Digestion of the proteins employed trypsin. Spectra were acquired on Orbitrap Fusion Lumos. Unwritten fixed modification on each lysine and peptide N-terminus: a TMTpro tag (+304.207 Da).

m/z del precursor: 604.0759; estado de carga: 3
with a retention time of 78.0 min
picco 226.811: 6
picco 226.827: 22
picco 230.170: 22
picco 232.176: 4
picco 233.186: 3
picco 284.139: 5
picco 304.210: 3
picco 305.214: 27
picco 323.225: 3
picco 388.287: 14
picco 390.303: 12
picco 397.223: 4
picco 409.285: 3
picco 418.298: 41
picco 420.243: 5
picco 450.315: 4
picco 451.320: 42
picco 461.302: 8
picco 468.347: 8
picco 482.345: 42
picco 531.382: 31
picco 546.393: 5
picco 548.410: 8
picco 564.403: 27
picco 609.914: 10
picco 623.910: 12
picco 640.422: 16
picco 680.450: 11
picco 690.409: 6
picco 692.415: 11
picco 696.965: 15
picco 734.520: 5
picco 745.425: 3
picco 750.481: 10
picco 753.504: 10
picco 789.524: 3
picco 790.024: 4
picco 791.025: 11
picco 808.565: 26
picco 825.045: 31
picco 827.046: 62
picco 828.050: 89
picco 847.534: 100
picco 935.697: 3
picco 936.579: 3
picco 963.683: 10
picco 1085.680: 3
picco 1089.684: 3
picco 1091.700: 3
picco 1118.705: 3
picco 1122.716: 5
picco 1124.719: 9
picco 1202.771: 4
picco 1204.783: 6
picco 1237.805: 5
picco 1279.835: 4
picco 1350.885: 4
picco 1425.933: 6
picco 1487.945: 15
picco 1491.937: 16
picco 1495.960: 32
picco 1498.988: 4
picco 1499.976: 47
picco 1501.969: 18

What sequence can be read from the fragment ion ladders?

Since the precursor at m/z 604.0759 has charge 3+, its neutral mass is 1809.206 Da.

From a start of water plus a proton (19.018), the y ions read from the C-terminal end:
y1 451.320: +432.302 = K(+304.21)
y2 564.403: +113.083 = L/I
y3 750.481: +186.078 = W
y4 847.534: +97.053 = P
y5 1279.835: +432.301 = K(+304.21)
What is left from the last y ion to MH+: 530.38 = tentatively L/I + L/I, after taking off the terminal +304.21

Stepping through the b ions from the N-terminus, beginning from a proton (1.007):
b1 418.298: +417.291 = L/I with the terminal +304.21
b2 531.382: +113.084 = L/I
b3 963.683: +432.301 = K(+304.21)

Spectrum assigned to LIKPWLK (calc. 1809.206 Da). The steps do not tell L from I, so the letters chosen there are not shown by the ladders.

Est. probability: 95%
Ions assigned: 305.214 cleaved tag | 390.303 a1 | 397.223 int(PWL) | 418.298 b1 | 451.320 y1 | 482.345 b3^2+ | 531.382 b2 | 546.393 y2-18 | 564.403 y2 | 623.910 b5^2+ | 640.422 y5^2+ | 680.450 b6^2+ | 696.965 y6^2+ | 750.481 y3 | 847.534 y4 | 935.697 a3 | 963.683 b3 | 1279.835 y5